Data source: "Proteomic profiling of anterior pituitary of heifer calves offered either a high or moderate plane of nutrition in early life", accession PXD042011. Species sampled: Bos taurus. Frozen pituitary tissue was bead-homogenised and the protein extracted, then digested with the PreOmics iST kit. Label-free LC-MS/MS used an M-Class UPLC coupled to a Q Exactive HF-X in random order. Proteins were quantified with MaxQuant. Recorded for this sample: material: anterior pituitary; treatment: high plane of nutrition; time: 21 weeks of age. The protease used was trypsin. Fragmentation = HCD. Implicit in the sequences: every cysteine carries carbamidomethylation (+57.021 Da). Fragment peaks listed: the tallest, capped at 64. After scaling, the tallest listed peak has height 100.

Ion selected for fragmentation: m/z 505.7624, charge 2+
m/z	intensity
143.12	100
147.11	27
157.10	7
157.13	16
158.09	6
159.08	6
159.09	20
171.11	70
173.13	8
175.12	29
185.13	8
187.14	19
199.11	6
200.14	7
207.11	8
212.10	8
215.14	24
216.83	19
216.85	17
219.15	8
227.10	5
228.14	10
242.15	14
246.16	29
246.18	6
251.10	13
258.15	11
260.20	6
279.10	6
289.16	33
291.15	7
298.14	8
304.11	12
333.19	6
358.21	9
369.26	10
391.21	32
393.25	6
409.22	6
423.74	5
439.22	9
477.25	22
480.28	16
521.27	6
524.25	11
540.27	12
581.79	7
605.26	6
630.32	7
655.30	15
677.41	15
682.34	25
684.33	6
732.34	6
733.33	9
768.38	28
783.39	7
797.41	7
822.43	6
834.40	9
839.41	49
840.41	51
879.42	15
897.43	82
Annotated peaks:
| m/z | ion |
|---|---|
| 147.11 | y1 |
| 246.18 | y2 |
| 393.25 | y3 |
| 480.28 | y4 |
| 682.34 | y6 |
| 783.39 | y7 |
| 840.41 | y8 |
| 897.43 | y9 |
| 171.11 | b2 |
| 228.14 | b3 |
| 879.42 | y9-H2O |
| 143.12 | a2 |
| 200.14 | a3 |
Best candidate: LGGTSDSFVK [confident, 99%]
Calculated monoisotopic mass: 1009.5080 Da
Precursor mass error: +2.2 ppm
Explained intensity: 39%
Stretches of unproven order: S5-D6